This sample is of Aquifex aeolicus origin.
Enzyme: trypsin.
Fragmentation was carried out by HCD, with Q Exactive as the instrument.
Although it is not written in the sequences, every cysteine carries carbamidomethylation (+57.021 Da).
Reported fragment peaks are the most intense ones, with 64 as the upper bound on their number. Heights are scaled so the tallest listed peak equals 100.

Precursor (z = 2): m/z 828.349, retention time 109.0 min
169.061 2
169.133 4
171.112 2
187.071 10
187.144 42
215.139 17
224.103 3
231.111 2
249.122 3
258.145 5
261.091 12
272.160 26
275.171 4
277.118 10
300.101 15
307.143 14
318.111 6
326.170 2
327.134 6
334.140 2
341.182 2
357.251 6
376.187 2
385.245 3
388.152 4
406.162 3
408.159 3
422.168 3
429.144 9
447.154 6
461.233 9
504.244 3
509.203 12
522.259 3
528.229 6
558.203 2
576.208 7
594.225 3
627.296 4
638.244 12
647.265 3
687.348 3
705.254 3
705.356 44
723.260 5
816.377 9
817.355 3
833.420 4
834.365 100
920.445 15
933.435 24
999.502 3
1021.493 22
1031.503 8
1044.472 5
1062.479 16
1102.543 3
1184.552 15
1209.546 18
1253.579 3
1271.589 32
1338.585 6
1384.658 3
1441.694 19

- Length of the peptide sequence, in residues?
  Peptide length = 14 residues.

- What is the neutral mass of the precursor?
  (m/z − 1.00728) × 2 = 1654.683 Da.

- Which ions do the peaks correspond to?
  307.143 = y2 +CK, 422.168 = y3 +D, 509.203 = y4 +S, 638.244 = y5 +E, 834.365 = y7 +PV, 933.435 = y8 +V, 1062.479 = y9 +E, 1209.546 = y10 +F, 1338.585 = y11 +E, 187.071 = b2 +EG, 318.111 = b3 +M, 447.154 = b4 +E, 594.225 = b5 +F, 723.260 = b6 +E, 1044.472 = y9-H2O, 169.061 = b2-H2O, 300.101 = b3-H2O, 429.144 = b4-H2O, 576.208 = b5-H2O, 705.254 = b6-H2O, 249.122 = internal EF-CO, 261.091 = internal ME, 277.118 = internal EF, 326.170 = internal EVP, 376.187 = internal FEV, 388.152 = internal EFE-H2O, 406.162 = internal EFE, 408.159 = internal MEF, 528.229 = internal PVESD

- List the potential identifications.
  EGMEFEVPVESDCK
Certainty: confident, 99%

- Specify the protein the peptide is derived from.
  Hydrogenase expression/formation protein (hypE, O67132), residues 181 to 194.

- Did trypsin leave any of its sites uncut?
  No, none.

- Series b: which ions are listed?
  b2, b3, b4, b5 and b6.

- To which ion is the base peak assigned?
  That peak, m/z 834.365, is y7: the last 7 residues (PVESDCK), charge 1+.